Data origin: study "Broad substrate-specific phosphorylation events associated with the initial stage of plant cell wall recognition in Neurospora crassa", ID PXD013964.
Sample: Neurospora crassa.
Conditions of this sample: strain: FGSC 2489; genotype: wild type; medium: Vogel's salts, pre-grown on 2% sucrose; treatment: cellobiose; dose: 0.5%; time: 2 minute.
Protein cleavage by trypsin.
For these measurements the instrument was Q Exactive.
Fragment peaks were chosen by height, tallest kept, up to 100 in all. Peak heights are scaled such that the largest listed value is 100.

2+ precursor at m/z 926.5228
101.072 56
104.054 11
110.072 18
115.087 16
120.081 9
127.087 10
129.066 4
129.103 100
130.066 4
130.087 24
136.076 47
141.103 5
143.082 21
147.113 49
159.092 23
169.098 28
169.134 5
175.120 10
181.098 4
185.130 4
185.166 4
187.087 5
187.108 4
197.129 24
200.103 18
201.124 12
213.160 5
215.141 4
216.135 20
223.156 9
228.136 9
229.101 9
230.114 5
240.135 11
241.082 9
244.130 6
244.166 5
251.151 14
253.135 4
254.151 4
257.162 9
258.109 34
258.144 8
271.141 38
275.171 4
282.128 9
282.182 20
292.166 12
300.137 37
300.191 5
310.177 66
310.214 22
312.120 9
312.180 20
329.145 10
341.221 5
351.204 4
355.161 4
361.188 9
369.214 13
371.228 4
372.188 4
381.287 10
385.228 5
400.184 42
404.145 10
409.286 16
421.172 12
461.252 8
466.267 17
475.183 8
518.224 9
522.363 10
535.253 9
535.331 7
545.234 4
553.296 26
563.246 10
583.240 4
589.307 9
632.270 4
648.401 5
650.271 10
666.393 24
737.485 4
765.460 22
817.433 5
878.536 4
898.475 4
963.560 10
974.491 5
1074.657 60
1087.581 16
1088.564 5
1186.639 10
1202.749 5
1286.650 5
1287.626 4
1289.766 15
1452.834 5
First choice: AAQEYSKPVIVLSGVYK
Match probability: 90%
Alternatives: none
Molecular formula: C86H138N20O25 | Precursor mass error: +9.1 ppm | Matched intensity: 55% | Backbone bonds with an ion: 13 of 16 | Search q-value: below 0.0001 | Protein match: Translation initiation factor eIF2B subunit beta (NCU08952, Q1K6L3)
Fragment assignments: 147.113 (y1), 310.177 (y2), 466.267 (y4), 553.296 (y5), 765.460 (y7), 878.536 (y8), 1074.657 (y10), 1202.749 (y11), 1452.834 (y13), 143.082 (b2), 271.141 (b3), 400.184 (b4), 563.246 (b5), 650.271 (b6), 974.491 (b9), 1087.581 (b10), 1186.639 (b11), 129.103 (y1-H2O), 130.087 (y1-NH3), 292.166 (y2-H2O), 545.234 (b5-H2O), 632.270 (b6-H2O), 115.087 (a2), 372.188 (a4), 535.253 (a5), 240.135 (internal LSG-H2O), 244.130 (internal SGV), 258.144 (internal LSG), 282.182 (internal VLS-H2O), 300.191 (internal VLS), 310.214 (internal PVI), 329.145 (internal AQE), 421.172 (internal QEY), 522.363 (internal PVIVL), 101.072 (imm(Q)), 136.076 (imm(Y))